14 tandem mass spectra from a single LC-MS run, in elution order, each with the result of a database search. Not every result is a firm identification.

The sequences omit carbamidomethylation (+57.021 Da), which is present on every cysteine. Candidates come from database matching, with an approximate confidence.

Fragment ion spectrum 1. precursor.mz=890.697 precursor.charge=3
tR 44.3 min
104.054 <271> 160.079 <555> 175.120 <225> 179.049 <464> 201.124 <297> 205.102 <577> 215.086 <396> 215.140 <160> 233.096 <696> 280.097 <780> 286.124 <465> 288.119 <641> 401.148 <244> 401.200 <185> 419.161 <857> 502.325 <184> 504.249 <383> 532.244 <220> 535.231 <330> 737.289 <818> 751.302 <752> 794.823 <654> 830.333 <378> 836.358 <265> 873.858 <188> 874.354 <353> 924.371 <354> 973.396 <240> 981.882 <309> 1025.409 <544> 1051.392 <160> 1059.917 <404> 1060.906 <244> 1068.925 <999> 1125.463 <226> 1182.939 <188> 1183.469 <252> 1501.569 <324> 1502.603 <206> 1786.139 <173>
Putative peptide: MTADLSSDTSASPSDDNHVSDACER at M+2
Match confidence: near certain, 99%
Peaks accounted for:
104.054 <271> [M immonium] 160.079 <555> [?] 175.120 <225> [y1] 179.049 <464> [?] 201.124 <297> [int. LS] 205.102 <577> [a2] 215.086 <396> [b2-H2O] 215.140 <160> [?] 233.096 <696> [b2] 280.097 <780> [?] 286.124 <465> [b3-H2O] 288.119 <641> [int. TAD] 401.148 <244> [b4-H2O] 401.200 <185> [?] 419.161 <857> [b4] 502.325 <184> [?] 504.249 <383> [a5] 532.244 <220> [b5] 535.231 <330> [y4] 737.289 <818> [y6] 751.302 <752> [y13++] 794.823 <654> [y14++] 830.333 <378> [y15++] 836.358 <265> [y7] 873.858 <188> [y16++] 874.354 <353> [y16++ isotope] 924.371 <354> [y17++] 973.396 <240> [?] 981.882 <309> [y18++] 1025.409 <544> [y19++] 1051.392 <160> [?] 1059.917 <404> [y20-H2O++] 1060.906 <244> [?] 1068.925 <999> [y20++] 1125.463 <226> [y21++] 1182.939 <188> [?] 1183.469 <252> [?] 1501.569 <324> [?] 1502.603 <206> [?] 1786.139 <173> [?]

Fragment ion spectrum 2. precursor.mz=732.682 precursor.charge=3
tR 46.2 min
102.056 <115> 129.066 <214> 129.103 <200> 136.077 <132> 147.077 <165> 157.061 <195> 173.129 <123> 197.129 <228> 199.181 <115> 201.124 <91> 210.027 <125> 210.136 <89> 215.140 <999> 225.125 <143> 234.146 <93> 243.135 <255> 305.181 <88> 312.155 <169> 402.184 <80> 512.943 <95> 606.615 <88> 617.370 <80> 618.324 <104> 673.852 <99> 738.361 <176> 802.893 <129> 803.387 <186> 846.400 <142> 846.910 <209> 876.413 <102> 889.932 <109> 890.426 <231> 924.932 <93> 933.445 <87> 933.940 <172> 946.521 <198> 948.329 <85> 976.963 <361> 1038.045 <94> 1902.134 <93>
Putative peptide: EISSSSEDEADVVTKANGAASK at M+1
Match confidence: very likely, 90%
Peaks accounted for:
102.056 <115> [a1] 129.066 <214> [int. GA] 129.103 <200> [y1-H2O] 136.077 <132> [?] 147.077 <165> [?] 157.061 <195> [?] 173.129 <123> [int. IS-CO] 197.129 <228> [?] 199.181 <115> [?] 201.124 <91> [int. IS] 210.027 <125> [?] 210.136 <89> [?] 215.140 <999> [a2] 225.125 <143> [b2-H2O] 234.146 <93> [y2] 243.135 <255> [b2] 305.181 <88> [y3] 312.155 <169> [b3-H2O] 402.184 <80> [?] 512.943 <95> [?] 606.615 <88> [?] 617.370 <80> [?] 618.324 <104> [y7] 673.852 <99> [?] 738.361 <176> [y15++] 802.893 <129> [y16++] 803.387 <186> [y16++ isotope] 846.400 <142> [y17++] 846.910 <209> [?] 876.413 <102> [?] 889.932 <109> [y18++] 890.426 <231> [y18++ isotope] 924.932 <93> [y19-NH3++] 933.445 <87> [y19++] 933.940 <172> [y19++ isotope] 946.521 <198> [y10] 948.329 <85> [?] 976.963 <361> [y20++] 1038.045 <94> [?] 1902.134 <93> [?]

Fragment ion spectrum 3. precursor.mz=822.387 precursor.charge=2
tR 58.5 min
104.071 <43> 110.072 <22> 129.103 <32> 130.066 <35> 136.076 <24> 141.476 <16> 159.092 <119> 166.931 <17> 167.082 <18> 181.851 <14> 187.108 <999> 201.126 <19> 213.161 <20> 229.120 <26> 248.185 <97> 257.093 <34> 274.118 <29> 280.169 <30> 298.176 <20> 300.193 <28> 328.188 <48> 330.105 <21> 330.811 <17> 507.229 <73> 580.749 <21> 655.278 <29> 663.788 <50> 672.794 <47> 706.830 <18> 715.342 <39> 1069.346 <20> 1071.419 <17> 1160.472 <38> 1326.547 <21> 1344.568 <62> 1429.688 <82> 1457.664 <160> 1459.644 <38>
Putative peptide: WSGSEDVRNEPSIPA
Match confidence: toss-up, 50%
Peaks accounted for:
104.071 <43> [?] 110.072 <22> [?] 129.103 <32> [?] 130.066 <35> [?] 136.076 <24> [?] 141.476 <16> [?] 159.092 <119> [W immonium] 166.931 <17> [?] 167.082 <18> [?] 181.851 <14> [?] 187.108 <999> [y2] 201.126 <19> [?] 213.161 <20> [?] 229.120 <26> [?] 248.185 <97> [?] 257.093 <34> [?] 274.118 <29> [b2] 280.169 <30> [?] 298.176 <20> [int. PSI] 300.193 <28> [y3] 328.188 <48> [?] 330.105 <21> [?] 330.811 <17> [?] 507.229 <73> [b9-H2O++] 580.749 <21> [b10++] 655.278 <29> [?] 663.788 <50> [b12-H2O++] 672.794 <47> [b12++] 706.830 <18> [?] 715.342 <39> [?] 1069.346 <20> [?] 1071.419 <17> [?] 1160.472 <38> [?] 1326.547 <21> [b12-H2O] 1344.568 <62> [b12] 1429.688 <82> [?] 1457.664 <160> [b13] 1459.644 <38> [?]

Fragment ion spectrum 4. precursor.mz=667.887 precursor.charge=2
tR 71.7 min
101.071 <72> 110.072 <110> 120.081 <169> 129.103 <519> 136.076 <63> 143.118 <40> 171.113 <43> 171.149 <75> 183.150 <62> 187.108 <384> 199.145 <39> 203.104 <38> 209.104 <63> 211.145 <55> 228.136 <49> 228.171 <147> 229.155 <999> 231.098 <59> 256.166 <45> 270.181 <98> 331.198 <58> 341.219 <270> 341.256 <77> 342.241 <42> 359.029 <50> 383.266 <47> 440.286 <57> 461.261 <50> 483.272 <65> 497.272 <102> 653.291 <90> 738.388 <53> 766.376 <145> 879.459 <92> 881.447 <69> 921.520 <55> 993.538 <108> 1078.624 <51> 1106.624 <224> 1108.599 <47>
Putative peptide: VKILEESGHLPL
Match confidence: likely, 70%
Peaks accounted for:
101.071 <72> [?] 110.072 <110> [H immonium] 120.081 <169> [?] 129.103 <519> [?] 136.076 <63> [?] 143.118 <40> [?] 171.113 <43> [?] 171.149 <75> [?] 183.150 <62> [?] 187.108 <384> [?] 199.145 <39> [?] 203.104 <38> [?] 209.104 <63> [?] 211.145 <55> [b2-NH3] 228.136 <49> [?] 228.171 <147> [b2] 229.155 <999> [y2] 231.098 <59> [?] 256.166 <45> [?] 270.181 <98> [?] 331.198 <58> [?] 341.219 <270> [?] 341.256 <77> [b3] 342.241 <42> [y3] 359.029 <50> [?] 383.266 <47> [?] 440.286 <57> [?] 461.261 <50> [?] 483.272 <65> [?] 497.272 <102> [b9++] 653.291 <90> [?] 738.388 <53> [?] 766.376 <145> [?] 879.459 <92> [?] 881.447 <69> [y8] 921.520 <55> [?] 993.538 <108> [b9] 1078.624 <51> [a10] 1106.624 <224> [b10] 1108.599 <47> [?]

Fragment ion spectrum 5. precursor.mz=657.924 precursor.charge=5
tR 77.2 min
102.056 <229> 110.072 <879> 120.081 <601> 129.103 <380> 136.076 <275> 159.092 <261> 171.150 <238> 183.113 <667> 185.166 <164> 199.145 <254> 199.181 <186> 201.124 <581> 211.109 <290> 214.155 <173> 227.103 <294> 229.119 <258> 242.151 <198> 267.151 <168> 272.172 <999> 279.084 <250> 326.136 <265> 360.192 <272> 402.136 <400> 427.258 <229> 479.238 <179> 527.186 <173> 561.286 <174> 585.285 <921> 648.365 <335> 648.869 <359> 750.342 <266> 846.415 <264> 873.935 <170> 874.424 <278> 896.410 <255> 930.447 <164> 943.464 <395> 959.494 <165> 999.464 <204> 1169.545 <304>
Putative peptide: EVDATRQNLGWEHPPFHVPEEVSAHWSK at M+3
Match confidence: toss-up, 60%
Peaks accounted for:
102.056 <229> [a1] 110.072 <879> [H immonium] 120.081 <601> [F immonium] 129.103 <380> [y1-H2O] 136.076 <275> [?] 159.092 <261> [W immonium] 171.150 <238> [?] 183.113 <667> [?] 185.166 <164> [?] 199.145 <254> [?] 199.181 <186> [?] 201.124 <581> [a2] 211.109 <290> [b2-H2O] 214.155 <173> [?] 227.103 <294> [int. PE] 229.119 <258> [b2] 242.151 <198> [?] 267.151 <168> [?] 272.172 <999> [?] 279.084 <250> [?] 326.136 <265> [b3-H2O] 360.192 <272> [?] 402.136 <400> [?] 427.258 <229> [?] 479.238 <179> [int. HPPF] 527.186 <173> [?] 561.286 <174> [?] 585.285 <921> [y10++] 648.365 <335> [?] 648.869 <359> [?] 750.342 <266> [?] 846.415 <264> [?] 873.935 <170> [y15++] 874.424 <278> [?] 896.410 <255> [?] 930.447 <164> [b16-H2O++] 943.464 <395> [y8] 959.494 <165> [?] 999.464 <204> [b17-NH3++] 1169.545 <304> [?]

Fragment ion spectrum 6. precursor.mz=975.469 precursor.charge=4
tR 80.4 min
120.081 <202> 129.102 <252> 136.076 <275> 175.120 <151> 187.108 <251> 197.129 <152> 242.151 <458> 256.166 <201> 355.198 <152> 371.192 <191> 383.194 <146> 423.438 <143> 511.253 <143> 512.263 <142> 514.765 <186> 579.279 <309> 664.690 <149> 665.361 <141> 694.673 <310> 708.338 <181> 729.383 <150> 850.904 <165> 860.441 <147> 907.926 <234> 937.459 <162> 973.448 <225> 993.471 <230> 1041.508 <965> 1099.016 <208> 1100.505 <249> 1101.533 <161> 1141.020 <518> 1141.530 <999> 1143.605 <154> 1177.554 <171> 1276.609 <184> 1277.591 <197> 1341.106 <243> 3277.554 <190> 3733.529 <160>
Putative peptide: AALLGDTGISETDVSN[Deamidated]GVDPGLNGGASTPAMPQEDDLRR at M+1
Match confidence: toss-up, 45%
Close rivals: AALLGDTGISETDVSNGVDPGLNGGASTPAMPQEDDLRR at M+2 (long shot, 15%)
Peaks accounted for, assuming the first:
120.081 <202> [?] 129.102 <252> [?] 136.076 <275> [?] 175.120 <151> [y1] 187.108 <251> [?] 197.129 <152> [?] 242.151 <458> [?] 256.166 <201> [b3] 355.198 <152> [?] 371.192 <191> [?] 383.194 <146> [int. DPGL] 423.438 <143> [?] 511.253 <143> [?] 512.263 <142> [?] 514.765 <186> [y8++] 579.279 <309> [?] 664.690 <149> [?] 665.361 <141> [?] 694.673 <310> [y20+++] 708.338 <181> [?] 729.383 <150> [?] 850.904 <165> [y16++] 860.441 <147> [?] 907.926 <234> [y17++] 937.459 <162> [?] 973.448 <225> [?] 993.471 <230> [?] 1041.508 <965> [y20++] 1099.016 <208> [y21++] 1100.505 <249> [?] 1101.533 <161> [?] 1141.020 <518> [?] 1141.530 <999> [?] 1143.605 <154> [?] 1177.554 <171> [?] 1276.609 <184> [?] 1277.591 <197> [?] 1341.106 <243> [?] 3277.554 <190> [?] 3733.529 <160> [?]

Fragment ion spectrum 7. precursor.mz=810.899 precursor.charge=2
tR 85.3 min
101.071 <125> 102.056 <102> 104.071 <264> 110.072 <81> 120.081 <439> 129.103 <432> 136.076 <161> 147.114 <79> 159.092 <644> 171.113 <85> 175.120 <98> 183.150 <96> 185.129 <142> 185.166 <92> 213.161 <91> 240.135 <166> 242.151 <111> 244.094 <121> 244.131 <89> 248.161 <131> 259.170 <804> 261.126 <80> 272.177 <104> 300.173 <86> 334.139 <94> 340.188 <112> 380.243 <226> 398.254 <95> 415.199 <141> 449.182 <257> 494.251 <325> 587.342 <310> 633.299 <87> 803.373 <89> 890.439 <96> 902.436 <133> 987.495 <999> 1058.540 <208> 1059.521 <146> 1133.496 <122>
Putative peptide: FDWLAPPSSEAMIR at M+1
Match confidence: very likely, 85%
Peaks accounted for:
101.071 <125> [?] 102.056 <102> [E immonium] 104.071 <264> [?] 110.072 <81> [?] 120.081 <439> [F immonium] 129.103 <432> [?] 136.076 <161> [?] 147.114 <79> [?] 159.092 <644> [W immonium] 171.113 <85> [?] 175.120 <98> [y1] 183.150 <96> [?] 185.129 <142> [?] 185.166 <92> [?] 213.161 <91> [?] 240.135 <166> [?] 242.151 <111> [?] 244.094 <121> [?] 244.131 <89> [?] 248.161 <131> [?] 259.170 <804> [?] 261.126 <80> [?] 272.177 <104> [?] 300.173 <86> [?] 334.139 <94> [?] 340.188 <112> [?] 380.243 <226> [?] 398.254 <95> [?] 415.199 <141> [int. DWL] 449.182 <257> [b3] 494.251 <325> [y9++] 587.342 <310> [?] 633.299 <87> [b5] 803.373 <89> [?] 890.439 <96> [y8] 902.436 <133> [?] 987.495 <999> [y9] 1058.540 <208> [y10] 1059.521 <146> [?] 1133.496 <122> [?]

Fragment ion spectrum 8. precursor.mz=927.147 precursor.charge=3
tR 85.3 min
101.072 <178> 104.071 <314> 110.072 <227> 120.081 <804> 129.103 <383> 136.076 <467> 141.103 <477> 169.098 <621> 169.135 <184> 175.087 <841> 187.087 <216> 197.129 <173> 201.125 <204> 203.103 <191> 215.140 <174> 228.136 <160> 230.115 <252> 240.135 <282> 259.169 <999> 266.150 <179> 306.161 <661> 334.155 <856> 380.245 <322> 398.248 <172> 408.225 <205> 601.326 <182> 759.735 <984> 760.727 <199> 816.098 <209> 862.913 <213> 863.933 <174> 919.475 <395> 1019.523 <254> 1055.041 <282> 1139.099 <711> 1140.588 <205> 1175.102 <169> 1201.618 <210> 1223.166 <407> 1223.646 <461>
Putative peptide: FWPAPAASISNGLQHPQDISSSINLK at M+1
Match confidence: toss-up, 60%
Peaks accounted for:
101.072 <178> [Q immonium] 104.071 <314> [?] 110.072 <227> [H immonium] 120.081 <804> [F immonium] 129.103 <383> [y1-H2O] 136.076 <467> [?] 141.103 <477> [?] 169.098 <621> [?] 169.135 <184> [?] 175.087 <841> [?] 187.087 <216> [?] 197.129 <173> [?] 201.125 <204> [?] 203.103 <191> [?] 215.140 <174> [?] 228.136 <160> [?] 230.115 <252> [int. AAS] 240.135 <282> [int. APA] 259.169 <999> [?] 266.150 <179> [int. PAP] 306.161 <661> [a2] 334.155 <856> [b2] 380.245 <322> [?] 398.248 <172> [?] 408.225 <205> [int. PAPAA] 601.326 <182> [y11++] 759.735 <984> [?] 760.727 <199> [?] 816.098 <209> [?] 862.913 <213> [?] 863.933 <174> [?] 919.475 <395> [y17++] 1019.523 <254> [?] 1055.041 <282> [?] 1139.099 <711> [y22++] 1140.588 <205> [?] 1175.102 <169> [?] 1201.618 <210> [?] 1223.166 <407> [?] 1223.646 <461> [?]

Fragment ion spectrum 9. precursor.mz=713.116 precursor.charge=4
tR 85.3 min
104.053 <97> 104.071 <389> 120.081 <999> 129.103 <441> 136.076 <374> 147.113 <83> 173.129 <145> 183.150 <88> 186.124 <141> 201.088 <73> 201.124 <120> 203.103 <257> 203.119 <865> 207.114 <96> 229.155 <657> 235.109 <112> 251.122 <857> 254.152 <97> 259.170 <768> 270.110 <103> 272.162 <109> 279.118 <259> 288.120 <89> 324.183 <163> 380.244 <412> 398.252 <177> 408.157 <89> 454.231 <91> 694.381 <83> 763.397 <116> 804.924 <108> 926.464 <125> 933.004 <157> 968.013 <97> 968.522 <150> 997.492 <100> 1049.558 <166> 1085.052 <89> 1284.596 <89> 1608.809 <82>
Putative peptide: FMEASLAYAAGKPILTDAAYDELKMK at M+2
Match confidence: very likely, 90%
Peaks accounted for:
104.053 <97> [M immonium] 104.071 <389> [?] 120.081 <999> [F immonium] 129.103 <441> [y1-H2O] 136.076 <374> [Y immonium] 147.113 <83> [y1] 173.129 <145> [?] 183.150 <88> [?] 186.124 <141> [?] 201.088 <73> [?] 201.124 <120> [?] 203.103 <257> [?] 203.119 <865> [?] 207.114 <96> [?] 229.155 <657> [?] 235.109 <112> [?] 251.122 <857> [a2] 254.152 <97> [?] 259.170 <768> [?] 270.110 <103> [int. EAS-H2O] 272.162 <109> [?] 279.118 <259> [b2] 288.120 <89> [int. EAS] 324.183 <163> [?] 380.244 <412> [?] 398.252 <177> [?] 408.157 <89> [b3] 454.231 <91> [?] 694.381 <83> [?] 763.397 <116> [y6] 804.924 <108> [?] 926.464 <125> [y7] 933.004 <157> [?] 968.013 <97> [y18++] 968.522 <150> [y18++ isotope] 997.492 <100> [y8] 1049.558 <166> [y19++] 1085.052 <89> [y20++] 1284.596 <89> [y11] 1608.809 <82> [?]

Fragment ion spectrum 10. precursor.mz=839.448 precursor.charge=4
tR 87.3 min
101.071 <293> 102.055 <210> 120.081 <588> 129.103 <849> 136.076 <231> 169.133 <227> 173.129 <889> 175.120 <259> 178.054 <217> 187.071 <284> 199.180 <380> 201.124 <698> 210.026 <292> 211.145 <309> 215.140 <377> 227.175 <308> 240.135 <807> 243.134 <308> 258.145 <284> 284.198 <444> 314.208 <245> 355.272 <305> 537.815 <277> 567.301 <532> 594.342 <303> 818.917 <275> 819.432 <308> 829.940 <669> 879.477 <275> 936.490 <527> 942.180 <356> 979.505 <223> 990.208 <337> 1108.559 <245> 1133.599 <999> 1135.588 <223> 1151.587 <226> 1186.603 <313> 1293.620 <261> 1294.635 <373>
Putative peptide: GSIEGSPIIKPAPVEEIVEFQPVDLDQKYR at M+1
Match confidence: toss-up, 60%
Peaks accounted for:
101.071 <293> [Q immonium] 102.055 <210> [E immonium] 120.081 <588> [F immonium] 129.103 <849> [?] 136.076 <231> [Y immonium] 169.133 <227> [?] 173.129 <889> [?] 175.120 <259> [y1] 178.054 <217> [?] 187.071 <284> [?] 199.180 <380> [?] 201.124 <698> [?] 210.026 <292> [?] 211.145 <309> [?] 215.140 <377> [?] 227.175 <308> [?] 240.135 <807> [b3-H2O] 243.134 <308> [?] 258.145 <284> [b3] 284.198 <444> [?] 314.208 <245> [?] 355.272 <305> [int. IIK] 537.815 <277> [?] 567.301 <532> [y9++] 594.342 <303> [y4] 818.917 <275> [y13++] 819.432 <308> [?] 829.940 <669> [?] 879.477 <275> [?] 936.490 <527> [?] 942.180 <356> [?] 979.505 <223> [?] 990.208 <337> [?] 1108.559 <245> [?] 1133.599 <999> [y9] 1135.588 <223> [?] 1151.587 <226> [?] 1186.603 <313> [y20++] 1293.620 <261> [?] 1294.635 <373> [?]

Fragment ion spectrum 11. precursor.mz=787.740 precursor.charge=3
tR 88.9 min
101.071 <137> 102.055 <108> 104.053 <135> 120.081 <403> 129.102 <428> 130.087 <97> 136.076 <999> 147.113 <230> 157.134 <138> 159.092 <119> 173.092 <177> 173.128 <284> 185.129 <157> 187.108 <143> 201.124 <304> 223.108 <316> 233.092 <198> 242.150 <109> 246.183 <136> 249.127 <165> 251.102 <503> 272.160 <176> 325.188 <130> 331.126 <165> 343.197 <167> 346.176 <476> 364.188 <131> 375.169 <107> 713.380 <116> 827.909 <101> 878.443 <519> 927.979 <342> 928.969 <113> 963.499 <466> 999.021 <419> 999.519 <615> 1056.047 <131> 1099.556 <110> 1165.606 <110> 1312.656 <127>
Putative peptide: YSIAAVTNDIFTKEDGEFLVK at M+1
Match confidence: near certain, 99%
Peaks accounted for:
101.071 <137> [?] 102.055 <108> [E immonium] 104.053 <135> [?] 120.081 <403> [F immonium] 129.102 <428> [y1-H2O] 130.087 <97> [y1-NH3] 136.076 <999> [Y immonium] 147.113 <230> [y1] 157.134 <138> [int. IA-CO] 159.092 <119> [?] 173.092 <177> [?] 173.128 <284> [int. SI-CO] 185.129 <157> [int. IA] 187.108 <143> [?] 201.124 <304> [int. SI] 223.108 <316> [a2] 233.092 <198> [b2-H2O] 242.150 <109> [int. AAV] 246.183 <136> [y2] 249.127 <165> [?] 251.102 <503> [b2] 272.160 <176> [int. SIA] 325.188 <130> [?] 331.126 <165> [int. TND] 343.197 <167> [int. SIAA] 346.176 <476> [b3-H2O] 364.188 <131> [b3] 375.169 <107> [?] 713.380 <116> [y12++] 827.909 <101> [y14++] 878.443 <519> [y15++] 927.979 <342> [y16++] 928.969 <113> [?] 963.499 <466> [y17++] 999.021 <419> [y18++] 999.519 <615> [y18++ isotope] 1056.047 <131> [?] 1099.556 <110> [?] 1165.606 <110> [y10] 1312.656 <127> [y11]

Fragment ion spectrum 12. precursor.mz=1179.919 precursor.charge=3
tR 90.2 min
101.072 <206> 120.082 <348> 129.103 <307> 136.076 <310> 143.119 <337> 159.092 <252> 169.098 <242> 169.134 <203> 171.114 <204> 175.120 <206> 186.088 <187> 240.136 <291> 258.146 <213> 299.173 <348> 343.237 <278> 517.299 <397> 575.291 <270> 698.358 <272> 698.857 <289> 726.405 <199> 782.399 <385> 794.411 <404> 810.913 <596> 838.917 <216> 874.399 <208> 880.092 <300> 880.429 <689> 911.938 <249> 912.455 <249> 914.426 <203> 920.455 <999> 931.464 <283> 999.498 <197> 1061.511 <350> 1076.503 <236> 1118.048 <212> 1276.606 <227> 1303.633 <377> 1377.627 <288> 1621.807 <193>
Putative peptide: ISGINAEVM[Oxidation]PGQWEFQIGPAGPLETGDHVMIAR at M+1
Match confidence: very likely, 90%
Peaks accounted for:
101.072 <206> [Q immonium] 120.082 <348> [F immonium] 129.103 <307> [?] 136.076 <310> [?] 143.119 <337> [?] 159.092 <252> [W immonium] 169.098 <242> [?] 169.134 <203> [?] 171.114 <204> [?] 175.120 <206> [y1] 186.088 <187> [?] 240.136 <291> [b3-H2O] 258.146 <213> [b3] 299.173 <348> [int. INA] 343.237 <278> [?] 517.299 <397> [?] 575.291 <270> [?] 698.358 <272> [y13++] 698.857 <289> [y13++ isotope] 726.405 <199> [y6] 782.399 <385> [y15++] 794.411 <404> [?] 810.913 <596> [y16++] 838.917 <216> [?] 874.399 <208> [?] 880.092 <300> [?] 880.429 <689> [y8-H2O] 911.938 <249> [?] 912.455 <249> [?] 914.426 <203> [b9-NH3] 920.455 <999> [?] 931.464 <283> [b9] 999.498 <197> [y9] 1061.511 <350> [?] 1076.503 <236> [?] 1118.048 <212> [?] 1276.606 <227> [?] 1303.633 <377> [y24++] 1377.627 <288> [?] 1621.807 <193> [?]

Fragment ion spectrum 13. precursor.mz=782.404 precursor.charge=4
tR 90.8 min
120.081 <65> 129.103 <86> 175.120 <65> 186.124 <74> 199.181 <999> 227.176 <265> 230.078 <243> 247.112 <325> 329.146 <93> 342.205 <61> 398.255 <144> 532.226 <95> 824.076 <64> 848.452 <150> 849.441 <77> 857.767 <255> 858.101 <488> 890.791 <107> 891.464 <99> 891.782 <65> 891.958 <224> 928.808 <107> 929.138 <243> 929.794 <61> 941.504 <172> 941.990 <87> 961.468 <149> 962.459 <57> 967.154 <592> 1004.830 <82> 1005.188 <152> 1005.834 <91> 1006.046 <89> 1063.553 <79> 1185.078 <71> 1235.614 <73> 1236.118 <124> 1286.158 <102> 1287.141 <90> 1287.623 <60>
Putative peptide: LIDNVTTDEDKVSPVYRLEEICTFLR at M+1
Match confidence: very likely, 90%
Peaks accounted for:
120.081 <65> [F immonium] 129.103 <86> [?] 175.120 <65> [y1] 186.124 <74> [?] 199.181 <999> [a2] 227.176 <265> [b2] 230.078 <243> [int. DN] 247.112 <325> [?] 329.146 <93> [int. DNV] 342.205 <61> [b3] 398.255 <144> [?] 532.226 <95> [?] 824.076 <64> [y20+++] 848.452 <150> [y13++] 849.441 <77> [?] 857.767 <255> [y21+++] 858.101 <488> [y21+++ isotope] 890.791 <107> [y22+++] 891.464 <99> [?] 891.782 <65> [?] 891.958 <224> [y14++] 928.808 <107> [y23+++] 929.138 <243> [y23+++ isotope] 929.794 <61> [?] 941.504 <172> [y15++] 941.990 <87> [?] 961.468 <149> [?] 962.459 <57> [?] 967.154 <592> [y24+++] 1004.830 <82> [y25+++] 1005.188 <152> [?] 1005.834 <91> [?] 1006.046 <89> [?] 1063.553 <79> [?] 1185.078 <71> [?] 1235.614 <73> [y20++] 1236.118 <124> [y20++ isotope] 1286.158 <102> [y21++] 1287.141 <90> [b22-NH3++] 1287.623 <60> [?]

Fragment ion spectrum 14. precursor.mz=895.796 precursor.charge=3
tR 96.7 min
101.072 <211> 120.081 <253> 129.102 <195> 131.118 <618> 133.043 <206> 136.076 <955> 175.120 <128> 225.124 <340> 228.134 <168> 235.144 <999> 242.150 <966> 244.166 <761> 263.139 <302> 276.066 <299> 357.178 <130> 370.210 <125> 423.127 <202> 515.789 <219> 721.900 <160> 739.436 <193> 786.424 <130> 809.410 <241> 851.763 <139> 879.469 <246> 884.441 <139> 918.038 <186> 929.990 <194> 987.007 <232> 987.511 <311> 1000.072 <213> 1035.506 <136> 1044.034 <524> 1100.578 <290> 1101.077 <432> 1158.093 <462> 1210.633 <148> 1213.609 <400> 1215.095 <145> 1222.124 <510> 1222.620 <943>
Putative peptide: LQQDLNNTWEVLAEPIQMVMRR at M+1
Match confidence: near certain, 99%
Peaks accounted for:
101.072 <211> [Q immonium] 120.081 <253> [?] 129.102 <195> [?] 131.118 <618> [?] 133.043 <206> [?] 136.076 <955> [?] 175.120 <128> [y1] 225.124 <340> [b2-NH3] 228.134 <168> [?] 235.144 <999> [?] 242.150 <966> [b2] 244.166 <761> [?] 263.139 <302> [?] 276.066 <299> [?] 357.178 <130> [int. QDL] 370.210 <125> [b3] 423.127 <202> [?] 515.789 <219> [y8++] 721.900 <160> [y12++] 739.436 <193> [?] 786.424 <130> [y13++] 809.410 <241> [?] 851.763 <139> [?] 879.469 <246> [y14++] 884.441 <139> [?] 918.038 <186> [?] 929.990 <194> [y15++] 987.007 <232> [y16++] 987.511 <311> [y16++ isotope] 1000.072 <213> [?] 1035.506 <136> [?] 1044.034 <524> [y17++] 1100.578 <290> [y18++] 1101.077 <432> [y18++ isotope] 1158.093 <462> [y19++] 1210.633 <148> [?] 1213.609 <400> [y10-NH3] 1215.095 <145> [?] 1222.124 <510> [y20++] 1222.620 <943> [y20++ isotope]

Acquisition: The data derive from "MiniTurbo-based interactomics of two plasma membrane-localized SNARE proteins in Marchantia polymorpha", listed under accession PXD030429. Species sampled: Marchantia polymorpha. Streptavidin or Myc-Trap pulldown, on-bead trypsin digestion, stage-tip desalting; nanoLC C18 (EASY-nLC) coupled to Q Exactive (Plus), DDA Top10/Top15 HCD. Digested with trypsin. Instrument used: Q Exactive. Fragmentation used: HCD.